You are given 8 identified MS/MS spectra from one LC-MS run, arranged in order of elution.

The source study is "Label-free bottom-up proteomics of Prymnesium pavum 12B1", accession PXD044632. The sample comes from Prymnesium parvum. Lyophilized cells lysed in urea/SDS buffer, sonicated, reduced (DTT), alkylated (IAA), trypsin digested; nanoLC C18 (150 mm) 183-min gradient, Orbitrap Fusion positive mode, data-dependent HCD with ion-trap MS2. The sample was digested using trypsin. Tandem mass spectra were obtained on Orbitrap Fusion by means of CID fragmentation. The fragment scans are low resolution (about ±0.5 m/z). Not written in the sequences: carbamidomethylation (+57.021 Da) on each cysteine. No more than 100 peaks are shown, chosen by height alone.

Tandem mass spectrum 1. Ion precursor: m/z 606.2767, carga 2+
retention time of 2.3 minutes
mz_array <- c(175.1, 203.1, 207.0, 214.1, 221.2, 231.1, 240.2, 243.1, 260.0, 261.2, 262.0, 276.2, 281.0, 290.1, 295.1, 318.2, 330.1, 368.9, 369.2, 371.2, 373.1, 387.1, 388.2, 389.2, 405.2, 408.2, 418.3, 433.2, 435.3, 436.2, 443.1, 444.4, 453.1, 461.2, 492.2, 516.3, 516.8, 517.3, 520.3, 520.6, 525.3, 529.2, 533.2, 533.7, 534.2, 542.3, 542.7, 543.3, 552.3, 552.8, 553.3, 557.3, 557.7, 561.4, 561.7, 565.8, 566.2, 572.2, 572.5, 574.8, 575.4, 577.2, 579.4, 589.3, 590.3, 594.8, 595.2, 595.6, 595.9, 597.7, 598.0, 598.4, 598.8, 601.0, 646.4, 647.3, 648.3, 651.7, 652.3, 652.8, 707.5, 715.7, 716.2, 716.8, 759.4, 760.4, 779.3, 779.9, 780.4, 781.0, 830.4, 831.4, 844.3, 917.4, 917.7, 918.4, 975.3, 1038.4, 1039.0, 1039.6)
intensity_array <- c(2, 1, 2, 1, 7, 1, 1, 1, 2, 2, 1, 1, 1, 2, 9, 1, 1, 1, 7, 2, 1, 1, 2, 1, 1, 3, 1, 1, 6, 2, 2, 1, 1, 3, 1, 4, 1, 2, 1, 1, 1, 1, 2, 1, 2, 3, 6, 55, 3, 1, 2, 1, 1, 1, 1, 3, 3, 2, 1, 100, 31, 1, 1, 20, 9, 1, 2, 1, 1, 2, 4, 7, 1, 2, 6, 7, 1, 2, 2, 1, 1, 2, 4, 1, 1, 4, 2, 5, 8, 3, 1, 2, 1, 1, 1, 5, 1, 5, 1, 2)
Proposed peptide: M(+15.99)M(+15.99)SALGGNKDR
Match probability: 90%
Source protein: Uncharacterized protein (AB1Y20_008974, A0AB34K2I1)
Peak assignments:
y1	175.1
y5	589.3
y6	646.4
b2	295.1
b5	566.2
b4-H2O	435.3
a7	652.3
b4-H2O isotope	436.2
y5 isotope	590.3

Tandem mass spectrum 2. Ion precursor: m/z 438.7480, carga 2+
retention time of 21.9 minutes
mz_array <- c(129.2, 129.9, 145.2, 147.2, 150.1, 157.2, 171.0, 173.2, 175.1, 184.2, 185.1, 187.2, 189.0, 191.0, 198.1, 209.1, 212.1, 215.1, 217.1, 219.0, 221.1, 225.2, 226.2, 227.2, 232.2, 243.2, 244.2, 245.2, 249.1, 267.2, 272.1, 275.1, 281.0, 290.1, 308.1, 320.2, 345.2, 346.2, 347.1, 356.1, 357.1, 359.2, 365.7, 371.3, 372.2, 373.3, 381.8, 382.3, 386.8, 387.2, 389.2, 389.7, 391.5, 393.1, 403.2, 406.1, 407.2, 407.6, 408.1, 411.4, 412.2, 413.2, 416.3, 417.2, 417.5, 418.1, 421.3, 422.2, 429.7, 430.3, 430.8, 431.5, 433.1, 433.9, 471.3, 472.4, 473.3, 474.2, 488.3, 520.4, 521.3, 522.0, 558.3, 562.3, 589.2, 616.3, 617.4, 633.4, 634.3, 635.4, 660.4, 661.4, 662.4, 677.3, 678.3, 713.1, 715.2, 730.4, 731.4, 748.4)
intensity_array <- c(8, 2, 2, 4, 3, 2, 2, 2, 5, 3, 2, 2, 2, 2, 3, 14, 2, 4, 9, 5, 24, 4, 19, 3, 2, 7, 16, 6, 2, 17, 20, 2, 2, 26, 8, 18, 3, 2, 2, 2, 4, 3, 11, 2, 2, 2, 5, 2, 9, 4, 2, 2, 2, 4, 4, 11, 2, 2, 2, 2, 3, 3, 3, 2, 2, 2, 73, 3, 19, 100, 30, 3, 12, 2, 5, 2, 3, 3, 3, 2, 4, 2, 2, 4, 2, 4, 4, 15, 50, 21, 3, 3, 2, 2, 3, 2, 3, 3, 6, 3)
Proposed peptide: NKYNLPK
Match probability: 99%
Source protein: Large ribosomal subunit protein uL18 C-terminal eukaryotes domain-containing protein (AB1Y20_023237, A0AB34JFM4)
Peak assignments:
y1	147.2
y2	244.2
y4	471.3
y5	634.3
b2	243.2
b3	406.1
b5	633.4
b6	730.4
b6²⁺	365.7
y1-H2O	129.2
y5-NH3	617.4
b2-H2O	225.2
b3-NH3	389.2
a2	215.1
b2-NH3 or y2-H2O	226.2
parent-H2O²⁺	429.7
b3 isotope	407.2
y4 isotope	472.4
y5 isotope	635.4

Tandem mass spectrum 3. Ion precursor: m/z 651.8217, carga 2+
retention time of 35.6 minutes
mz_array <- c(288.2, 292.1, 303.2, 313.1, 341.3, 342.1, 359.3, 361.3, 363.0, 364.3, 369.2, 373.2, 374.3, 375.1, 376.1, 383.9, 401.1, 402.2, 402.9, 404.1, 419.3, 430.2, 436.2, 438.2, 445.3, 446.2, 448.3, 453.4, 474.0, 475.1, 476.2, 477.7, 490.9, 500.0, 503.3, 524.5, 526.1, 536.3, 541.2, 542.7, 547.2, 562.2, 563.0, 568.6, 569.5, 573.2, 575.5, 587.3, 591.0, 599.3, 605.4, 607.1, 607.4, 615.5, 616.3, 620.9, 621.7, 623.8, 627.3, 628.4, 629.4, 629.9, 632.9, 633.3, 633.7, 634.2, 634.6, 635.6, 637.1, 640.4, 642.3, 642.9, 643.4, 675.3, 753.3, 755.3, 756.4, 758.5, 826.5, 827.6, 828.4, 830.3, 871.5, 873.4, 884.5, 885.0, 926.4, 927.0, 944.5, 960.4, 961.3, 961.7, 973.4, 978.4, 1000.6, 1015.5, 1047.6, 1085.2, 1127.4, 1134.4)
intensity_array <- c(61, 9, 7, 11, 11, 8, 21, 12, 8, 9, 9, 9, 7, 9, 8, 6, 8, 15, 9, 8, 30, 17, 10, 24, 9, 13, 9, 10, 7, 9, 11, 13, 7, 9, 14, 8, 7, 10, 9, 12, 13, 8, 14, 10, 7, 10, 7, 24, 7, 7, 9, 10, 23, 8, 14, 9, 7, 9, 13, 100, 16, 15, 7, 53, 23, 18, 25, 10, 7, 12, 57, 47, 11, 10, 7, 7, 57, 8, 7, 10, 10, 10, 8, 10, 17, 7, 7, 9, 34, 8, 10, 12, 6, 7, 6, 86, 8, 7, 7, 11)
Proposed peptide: APSYQQPTAPSR
Match probability: 99%
Source protein: Myosin-1 (AB1Y20_008153, A0AB34ITK3)
Peak assignments:
y3	359.3
y4	430.2
y6	628.4
y7	756.4
y8	884.5
y9	1047.6
y9²⁺	524.5
b4	419.3
b5	547.2
b6	675.3
b8	873.4
b9	944.5
b7-NH3	755.3
parent-H2O²⁺	642.9
y6 isotope	629.4

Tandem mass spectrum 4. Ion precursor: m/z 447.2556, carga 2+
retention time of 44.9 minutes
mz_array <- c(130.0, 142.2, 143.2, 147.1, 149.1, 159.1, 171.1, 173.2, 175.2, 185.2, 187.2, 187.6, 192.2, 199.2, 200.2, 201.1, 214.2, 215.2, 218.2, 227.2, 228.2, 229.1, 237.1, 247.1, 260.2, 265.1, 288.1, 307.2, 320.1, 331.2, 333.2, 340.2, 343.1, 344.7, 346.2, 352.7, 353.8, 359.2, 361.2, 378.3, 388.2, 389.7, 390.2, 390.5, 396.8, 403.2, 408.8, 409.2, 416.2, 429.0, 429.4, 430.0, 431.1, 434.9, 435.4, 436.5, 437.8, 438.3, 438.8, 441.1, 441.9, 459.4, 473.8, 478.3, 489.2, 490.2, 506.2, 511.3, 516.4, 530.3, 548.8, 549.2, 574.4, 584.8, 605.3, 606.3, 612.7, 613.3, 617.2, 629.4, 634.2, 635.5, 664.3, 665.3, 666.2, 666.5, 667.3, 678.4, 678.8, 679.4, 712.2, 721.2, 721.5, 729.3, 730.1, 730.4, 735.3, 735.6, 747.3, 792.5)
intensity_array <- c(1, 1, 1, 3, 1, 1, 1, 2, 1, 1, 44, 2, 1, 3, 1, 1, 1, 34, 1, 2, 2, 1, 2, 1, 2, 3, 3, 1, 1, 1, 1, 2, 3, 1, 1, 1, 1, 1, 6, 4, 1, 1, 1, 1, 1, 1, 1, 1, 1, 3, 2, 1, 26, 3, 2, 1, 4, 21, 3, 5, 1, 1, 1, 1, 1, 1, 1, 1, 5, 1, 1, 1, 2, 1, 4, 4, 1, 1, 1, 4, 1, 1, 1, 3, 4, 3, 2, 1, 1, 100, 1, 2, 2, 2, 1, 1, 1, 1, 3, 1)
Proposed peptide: TIYGAGLAK
Match probability: 99%
Source protein: oligopeptidase A (AB1Y20_021400, A0AB34JI59)
Peak assignments:
y1	147.1
y6	516.4
y7	679.4
b2	215.2
b3	378.3
b8	747.3
b3-NH3	361.2
a2	187.2
parent-H2O²⁺	438.3

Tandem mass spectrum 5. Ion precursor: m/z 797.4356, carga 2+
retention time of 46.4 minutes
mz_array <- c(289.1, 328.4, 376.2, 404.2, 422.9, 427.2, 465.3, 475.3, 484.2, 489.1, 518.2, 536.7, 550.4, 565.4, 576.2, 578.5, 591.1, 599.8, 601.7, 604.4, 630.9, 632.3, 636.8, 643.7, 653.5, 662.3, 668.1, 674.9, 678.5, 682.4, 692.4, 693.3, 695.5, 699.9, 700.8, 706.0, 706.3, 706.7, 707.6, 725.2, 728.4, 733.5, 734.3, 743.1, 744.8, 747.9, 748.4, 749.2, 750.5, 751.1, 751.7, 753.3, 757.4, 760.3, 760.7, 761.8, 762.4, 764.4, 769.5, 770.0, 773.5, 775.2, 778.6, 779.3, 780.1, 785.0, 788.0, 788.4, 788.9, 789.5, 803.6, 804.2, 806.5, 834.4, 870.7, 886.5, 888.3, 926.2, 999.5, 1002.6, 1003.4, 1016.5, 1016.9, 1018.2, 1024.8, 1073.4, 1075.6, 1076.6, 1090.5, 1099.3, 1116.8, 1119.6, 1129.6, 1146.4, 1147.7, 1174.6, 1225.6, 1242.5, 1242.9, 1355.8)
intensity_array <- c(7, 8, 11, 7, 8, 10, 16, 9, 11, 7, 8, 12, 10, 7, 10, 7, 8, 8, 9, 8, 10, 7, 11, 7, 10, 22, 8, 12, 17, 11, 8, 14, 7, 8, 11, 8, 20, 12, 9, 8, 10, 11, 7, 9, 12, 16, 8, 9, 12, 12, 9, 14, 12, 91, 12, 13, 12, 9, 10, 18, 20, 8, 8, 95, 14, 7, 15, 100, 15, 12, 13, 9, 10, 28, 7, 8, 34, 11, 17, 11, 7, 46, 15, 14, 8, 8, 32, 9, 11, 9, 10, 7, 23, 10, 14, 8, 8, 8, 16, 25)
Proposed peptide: HTILLQQPTSAAASR
Match probability: 99%
Source protein: Enhancer of rudimentary homolog (AB1Y20_021440, A0AB34JKL2)
Peak assignments:
y4	404.2
y5	475.3
y8	760.3
y9	888.3
y10	1016.5
y11	1129.6
y11²⁺	565.4
y12	1242.9
y13	1355.8
b4	465.3
b5	578.5
b6	706.3
b7	834.4
b10	1119.6
y12-NH3	1225.6
a5	550.4
y13²⁺ or a6	678.5
parent-H2O²⁺	788.4

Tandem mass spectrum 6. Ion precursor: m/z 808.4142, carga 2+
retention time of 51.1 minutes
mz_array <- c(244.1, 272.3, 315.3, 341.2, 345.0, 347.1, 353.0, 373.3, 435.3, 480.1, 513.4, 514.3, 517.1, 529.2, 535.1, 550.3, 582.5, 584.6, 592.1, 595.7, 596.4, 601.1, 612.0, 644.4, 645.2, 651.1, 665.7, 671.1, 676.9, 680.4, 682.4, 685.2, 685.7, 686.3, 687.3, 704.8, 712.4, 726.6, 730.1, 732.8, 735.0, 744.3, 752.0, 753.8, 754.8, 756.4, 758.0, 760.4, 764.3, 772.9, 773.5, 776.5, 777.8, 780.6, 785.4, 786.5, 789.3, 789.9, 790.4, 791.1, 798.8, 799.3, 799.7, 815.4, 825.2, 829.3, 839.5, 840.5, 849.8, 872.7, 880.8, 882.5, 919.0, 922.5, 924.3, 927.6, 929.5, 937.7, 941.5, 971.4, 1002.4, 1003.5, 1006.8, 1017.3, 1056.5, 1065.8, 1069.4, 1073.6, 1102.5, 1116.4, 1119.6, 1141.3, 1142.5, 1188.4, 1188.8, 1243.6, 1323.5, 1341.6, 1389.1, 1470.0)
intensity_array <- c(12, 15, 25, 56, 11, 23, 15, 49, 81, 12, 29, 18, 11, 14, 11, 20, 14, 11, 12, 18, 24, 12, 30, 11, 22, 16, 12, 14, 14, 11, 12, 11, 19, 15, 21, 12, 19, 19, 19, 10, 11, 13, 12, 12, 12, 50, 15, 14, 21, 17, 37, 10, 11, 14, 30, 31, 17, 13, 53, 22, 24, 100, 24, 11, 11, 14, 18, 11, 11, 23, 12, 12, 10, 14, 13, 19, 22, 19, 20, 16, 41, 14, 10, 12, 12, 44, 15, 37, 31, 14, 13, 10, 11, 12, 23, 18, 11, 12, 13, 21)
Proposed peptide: LNSLDATQQQELQK
Match probability: 99%
Source protein: Cilia- and flagella-associated protein 157 (AB1Y20_000097, A0AB34K759)
Peak assignments:
y6	773.5
y8	1002.4
y9	1073.6
y10	1188.8
y13²⁺	752.0
b3	315.3
b9	971.4
b12	1341.6
b13	1470.0
b6-H2O	596.4
parent-H2O²⁺	799.3
y8 isotope	1003.5

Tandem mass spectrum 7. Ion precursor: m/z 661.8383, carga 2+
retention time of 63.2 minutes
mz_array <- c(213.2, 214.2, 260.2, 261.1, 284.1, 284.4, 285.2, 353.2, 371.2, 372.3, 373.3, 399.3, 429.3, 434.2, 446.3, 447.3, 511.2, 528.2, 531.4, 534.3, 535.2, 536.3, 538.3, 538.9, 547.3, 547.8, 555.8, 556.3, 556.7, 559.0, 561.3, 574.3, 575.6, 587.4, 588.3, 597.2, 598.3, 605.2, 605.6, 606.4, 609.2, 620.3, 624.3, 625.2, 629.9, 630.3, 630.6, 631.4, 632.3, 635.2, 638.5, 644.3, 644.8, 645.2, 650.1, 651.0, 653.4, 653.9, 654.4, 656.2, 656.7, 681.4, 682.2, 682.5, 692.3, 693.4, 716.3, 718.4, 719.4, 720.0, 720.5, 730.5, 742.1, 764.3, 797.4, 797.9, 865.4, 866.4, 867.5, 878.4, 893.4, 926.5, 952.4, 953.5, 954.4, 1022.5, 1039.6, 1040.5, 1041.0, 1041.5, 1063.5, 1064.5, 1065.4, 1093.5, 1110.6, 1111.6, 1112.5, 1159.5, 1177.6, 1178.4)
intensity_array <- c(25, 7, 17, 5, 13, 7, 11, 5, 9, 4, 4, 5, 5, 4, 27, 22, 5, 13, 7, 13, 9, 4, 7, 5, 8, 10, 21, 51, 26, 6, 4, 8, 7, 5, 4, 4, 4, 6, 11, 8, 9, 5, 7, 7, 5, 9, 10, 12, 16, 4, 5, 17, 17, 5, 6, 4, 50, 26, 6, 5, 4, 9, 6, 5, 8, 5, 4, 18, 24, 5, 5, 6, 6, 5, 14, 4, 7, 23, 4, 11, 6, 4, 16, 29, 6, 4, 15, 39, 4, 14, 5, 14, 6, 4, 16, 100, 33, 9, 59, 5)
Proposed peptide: LVASSM(+15.99)SGQWLK
Match probability: 99%
Source protein: Acetyl-CoA carboxylase (AB1Y20_014521, A0AB34IBJ9)
Peak assignments:
y2	260.2
y3	446.3
y4	574.3
y5	631.4
y6	718.4
y7	865.4
y8	952.4
y9	1039.6
y10	1110.6
y10²⁺	555.8
y11²⁺	605.6
b2	213.2
b3	284.1
b4	371.2
b7	692.3
b10	1063.5
y3-NH3	429.3
y9-NH3	1022.5
y10-NH3	1093.5
b4-H2O	353.2
b11-NH3	1159.5

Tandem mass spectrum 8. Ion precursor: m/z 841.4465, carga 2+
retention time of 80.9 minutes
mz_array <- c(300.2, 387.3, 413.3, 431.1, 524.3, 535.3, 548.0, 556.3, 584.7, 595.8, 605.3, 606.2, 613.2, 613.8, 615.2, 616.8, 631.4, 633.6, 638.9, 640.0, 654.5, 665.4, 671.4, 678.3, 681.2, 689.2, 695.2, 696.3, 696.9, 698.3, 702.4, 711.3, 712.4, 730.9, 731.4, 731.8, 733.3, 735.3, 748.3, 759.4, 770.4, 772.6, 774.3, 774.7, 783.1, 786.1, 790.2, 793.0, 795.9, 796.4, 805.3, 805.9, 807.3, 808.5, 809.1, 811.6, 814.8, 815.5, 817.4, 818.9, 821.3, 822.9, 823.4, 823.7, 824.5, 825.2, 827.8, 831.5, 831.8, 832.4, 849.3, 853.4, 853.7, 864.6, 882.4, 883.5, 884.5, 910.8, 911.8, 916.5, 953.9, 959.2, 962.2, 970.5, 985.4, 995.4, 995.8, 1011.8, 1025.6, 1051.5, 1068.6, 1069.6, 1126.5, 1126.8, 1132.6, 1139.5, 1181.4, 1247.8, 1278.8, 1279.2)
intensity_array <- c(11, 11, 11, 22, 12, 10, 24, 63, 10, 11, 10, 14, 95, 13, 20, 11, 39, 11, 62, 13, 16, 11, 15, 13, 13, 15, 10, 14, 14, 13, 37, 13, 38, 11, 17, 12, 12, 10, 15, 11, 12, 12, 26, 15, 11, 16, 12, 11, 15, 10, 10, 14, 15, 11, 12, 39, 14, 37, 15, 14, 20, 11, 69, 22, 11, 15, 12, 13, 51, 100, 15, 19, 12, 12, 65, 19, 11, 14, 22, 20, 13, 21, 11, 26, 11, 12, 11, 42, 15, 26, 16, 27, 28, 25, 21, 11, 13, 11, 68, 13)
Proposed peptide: SAMNPGLTVVVGPPGTGK
Match probability: 99%
Source protein: Intron-binding protein aquarius (AB1Y20_013823, A0AB34IEC0)
Peak assignments:
y6	556.3
y7	613.2
y8	712.4
y9	811.6
y11	1011.8
y14	1278.8
b7	671.4
b8	772.6
b10	970.5
b11	1069.6
b12	1126.5
b9-H2O	853.4
b11-H2O	1051.5
parent-H2O²⁺	832.4